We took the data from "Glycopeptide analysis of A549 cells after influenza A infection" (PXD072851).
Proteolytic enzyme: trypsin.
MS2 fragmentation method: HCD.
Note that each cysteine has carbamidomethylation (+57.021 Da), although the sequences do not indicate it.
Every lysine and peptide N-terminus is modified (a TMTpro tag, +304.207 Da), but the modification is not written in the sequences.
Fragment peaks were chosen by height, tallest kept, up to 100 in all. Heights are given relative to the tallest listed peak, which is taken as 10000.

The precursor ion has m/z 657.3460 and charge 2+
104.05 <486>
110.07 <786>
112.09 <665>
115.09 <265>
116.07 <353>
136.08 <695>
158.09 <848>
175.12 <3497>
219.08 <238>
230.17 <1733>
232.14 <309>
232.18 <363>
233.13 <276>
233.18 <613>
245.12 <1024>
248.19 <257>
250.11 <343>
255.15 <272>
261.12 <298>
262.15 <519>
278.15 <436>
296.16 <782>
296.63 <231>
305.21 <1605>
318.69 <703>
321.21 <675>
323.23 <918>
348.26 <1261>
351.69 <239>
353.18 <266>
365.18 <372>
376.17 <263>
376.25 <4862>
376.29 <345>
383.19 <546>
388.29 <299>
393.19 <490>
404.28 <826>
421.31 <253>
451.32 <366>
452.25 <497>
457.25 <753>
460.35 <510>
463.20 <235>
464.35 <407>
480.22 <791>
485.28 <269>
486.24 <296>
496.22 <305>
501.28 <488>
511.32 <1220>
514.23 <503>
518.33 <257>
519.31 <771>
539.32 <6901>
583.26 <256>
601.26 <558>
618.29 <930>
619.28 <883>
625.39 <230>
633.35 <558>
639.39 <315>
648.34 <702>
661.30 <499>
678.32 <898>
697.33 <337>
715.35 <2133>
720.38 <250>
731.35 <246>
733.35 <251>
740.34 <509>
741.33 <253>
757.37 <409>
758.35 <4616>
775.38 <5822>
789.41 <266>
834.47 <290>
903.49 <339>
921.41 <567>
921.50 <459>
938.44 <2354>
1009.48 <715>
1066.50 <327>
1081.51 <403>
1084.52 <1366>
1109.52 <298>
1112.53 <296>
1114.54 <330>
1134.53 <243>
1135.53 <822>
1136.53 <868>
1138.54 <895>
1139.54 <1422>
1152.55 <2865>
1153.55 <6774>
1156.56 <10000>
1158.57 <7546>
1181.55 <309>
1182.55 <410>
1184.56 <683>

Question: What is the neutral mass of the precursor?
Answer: The expression (m/z − 1.00728) × 2 evaluates to 1312.677 Da.

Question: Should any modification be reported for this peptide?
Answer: Nope.

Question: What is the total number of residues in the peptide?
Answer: Residue count: 9.

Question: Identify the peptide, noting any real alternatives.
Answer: AYPPTSMSR [0.99]

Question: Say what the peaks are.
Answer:
175.12	y1
262.15	y2
393.19	y3
480.22	y4
678.32	y6
775.38	y7
938.44	y8
376.25	b1
539.32	b2
834.47	b5
921.50	b6
158.09	y1-NH3
245.12	y2-NH3
376.17	y3-NH3
463.20	y4-NH3
661.30	y6-NH3
757.37	y7-H2O
758.35	y7-NH3
921.41	y8-NH3
903.49	b6-H2O
348.26	a1
511.32	a2
648.34	precursor-H2O²⁺
278.15	int. PPT-H2O
296.16	int. PPT
383.19	int. PPTS
514.23	int. PPTSM
601.26	int. PPTSMS
104.05	imm(M)
112.09	imm(R-NH3)
136.08	imm(Y)
305.21	intact tag